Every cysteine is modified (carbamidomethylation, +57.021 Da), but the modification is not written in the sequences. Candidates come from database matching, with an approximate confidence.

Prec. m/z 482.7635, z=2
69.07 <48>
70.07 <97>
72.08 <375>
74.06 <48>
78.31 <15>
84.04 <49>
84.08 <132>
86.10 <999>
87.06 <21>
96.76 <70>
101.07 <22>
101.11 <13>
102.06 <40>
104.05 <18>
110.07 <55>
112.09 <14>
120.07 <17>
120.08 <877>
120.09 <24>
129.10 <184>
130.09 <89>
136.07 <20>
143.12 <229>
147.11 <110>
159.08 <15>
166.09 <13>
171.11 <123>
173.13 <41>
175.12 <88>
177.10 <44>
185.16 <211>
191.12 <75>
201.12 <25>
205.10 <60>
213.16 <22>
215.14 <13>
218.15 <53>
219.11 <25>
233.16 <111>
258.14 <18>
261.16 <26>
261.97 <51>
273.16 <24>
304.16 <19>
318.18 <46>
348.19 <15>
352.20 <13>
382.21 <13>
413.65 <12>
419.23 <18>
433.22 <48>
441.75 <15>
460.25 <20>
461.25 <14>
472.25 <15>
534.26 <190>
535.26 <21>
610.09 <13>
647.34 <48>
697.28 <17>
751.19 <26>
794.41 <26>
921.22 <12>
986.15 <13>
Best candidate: AVFITGSNR [0.95]
Molecular formula: C42H69N13O13; Explained intensity: 64%; Source protein: Uncharacterized protein (TRIADDRAFT_61317, B3SAN0); Location: 6-14; Order not shown by the fragments: A1-V2, G6-N8
Peak annotations: 72.08 = Imm-V, 74.06 = Imm-T, 86.10 = Imm-L/I, 87.06 = Imm-N, 112.09 = Imm-R-NH3, 120.08 = Imm-F, 143.12 = a2, 159.08 = internal TG, 171.11 = b2, 175.12 = y1, 215.14 = internal IT, 233.16 = internal FI-CO, 261.16 = internal FI, 318.18 = b3, 419.23 = internal FITG, 433.22 = y4, 534.26 = y5, 647.34 = y6, 794.41 = y7

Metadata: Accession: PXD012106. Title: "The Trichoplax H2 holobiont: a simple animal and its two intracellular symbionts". The origin of the sample is Trichoplax sp. H2. The sample: material: whole animals. The protein sample was treated with trypsin for digestion. The instrument was Q Exactive, and the fragmentation method was HCD.